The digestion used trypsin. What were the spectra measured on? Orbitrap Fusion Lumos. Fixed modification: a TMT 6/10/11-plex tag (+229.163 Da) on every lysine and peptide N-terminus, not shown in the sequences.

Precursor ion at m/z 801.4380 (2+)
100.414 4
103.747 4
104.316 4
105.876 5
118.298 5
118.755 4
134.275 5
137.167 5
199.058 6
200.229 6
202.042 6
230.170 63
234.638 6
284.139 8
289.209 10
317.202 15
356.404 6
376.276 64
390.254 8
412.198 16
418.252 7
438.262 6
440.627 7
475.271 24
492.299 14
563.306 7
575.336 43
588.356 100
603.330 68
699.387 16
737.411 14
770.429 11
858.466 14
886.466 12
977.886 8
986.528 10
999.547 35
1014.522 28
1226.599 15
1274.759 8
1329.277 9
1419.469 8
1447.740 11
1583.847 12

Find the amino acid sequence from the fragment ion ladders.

With m/z 801.4380 and charge 2+, the precursor has a neutral mass of 1600.861 Da.

y ions: C-terminus first, starting mass water plus a proton (19.018):
y1 376.276: +357.258 = K(+229.16)
y3 588.356: +212.080 = perhaps D + P (order unknown)
y 999.547: +411.191 = a gap that this step does not resolve
From the last y ion to the intact peptide (MH+): 602.32 = a gap that this step does not resolve

b series (read from the N-terminus; start 1.007, a proton):
b1 317.202: +316.195 = S with the terminal +229.16
b2 418.252: +101.050 = T
b3 475.271: +57.019 = G
b4 603.330: +128.059 = Q
b6 886.466: +283.136 = perhaps P + W (order unknown)
b7 1014.522: +128.056 = Q
b9 1226.599: +212.077 = perhaps D + P (order unknown)
Remaining mass between the last b ion and MH+ - H2O: 357.26 = K(+229.16)

Together the steps give STGQ<283.136>Q<212.077>K, with each open stretch written as its mass.

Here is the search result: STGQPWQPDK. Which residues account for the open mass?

283.136 Da is PW, whose residues add up to 283.132.
212.077 Da is PD, whose residues add up to 212.080.
Total: 1600.862 Da calculated, 1600.861 Da from the precursor.

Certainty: secure, 99%
Annotation: 230.170 [cleaved tag]; 284.139 [internal-PW]; 289.209 [a1]; 317.202 [b1]; 376.276 [y1]; 390.254 [a2]; 412.198 [internal-QPW]; 418.252 [b2]; 475.271 [b3]; 575.336 [a4]; 588.356 [y3]; 603.330 [b4]; 699.387 [y4-NH3]; 858.466 [a6]; 886.466 [b6]; 986.528 [a7]; 999.547 [y6]; 1014.522 [b7]; 1226.599 [b9]